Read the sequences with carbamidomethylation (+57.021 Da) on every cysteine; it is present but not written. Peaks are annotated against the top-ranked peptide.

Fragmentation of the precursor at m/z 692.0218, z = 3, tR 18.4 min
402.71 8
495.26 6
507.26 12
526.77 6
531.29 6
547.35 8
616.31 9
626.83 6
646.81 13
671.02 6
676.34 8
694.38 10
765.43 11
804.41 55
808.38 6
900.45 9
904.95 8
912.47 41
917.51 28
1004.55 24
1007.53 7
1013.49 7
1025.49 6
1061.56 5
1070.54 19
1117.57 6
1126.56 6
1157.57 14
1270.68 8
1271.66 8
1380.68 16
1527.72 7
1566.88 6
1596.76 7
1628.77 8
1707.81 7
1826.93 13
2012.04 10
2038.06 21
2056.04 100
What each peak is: 547.35 = y5, 694.38 = y6, 765.43 = y7, 912.47 = y8, 1013.49 = y9, 507.26 = y9++, 1070.54 = y10, 1157.57 = y11, 1270.68 = y12, 676.34 = b7, 804.41 = b8, 402.71 = b8++, 917.51 = b9, 1004.55 = b10, 1061.56 = b11, 1380.68 = b14, 1527.72 = b15, 1628.77 = b16, 1826.93 = b18, 526.77 = y10-H2O++, 626.83 = y12-H2O++, 900.45 = b9-NH3, 646.81 = b13-NH3++, 904.95 = b18-H2O++
Top hit: LPHAGEAQLSGTM(+15.99)AM(+15.99)TVVTK (probable)
Mods: oxidation on M13 and oxidation on M15
Molecular formula: C87H148N24O30S2
Monoisotopic mass: 2073.0235 Da
Mass error: +9.7 ppm
Bonds covered: 11 of 19
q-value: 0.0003
From protein: Phosphofurin acidic cluster sorting protein 1 (Pacs1, Q8K212)
Species: Mus musculus
Order not shown by the fragments: L1-A7, T19-K20

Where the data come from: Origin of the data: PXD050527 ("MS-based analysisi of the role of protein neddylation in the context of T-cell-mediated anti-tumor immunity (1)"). Sample from Mus musculus. The sample: extract: SDS-PAGE lane, in-gel tryptic digest. Digestion enzyme: trypsin. What were the spectra measured on? timsTOF Pro.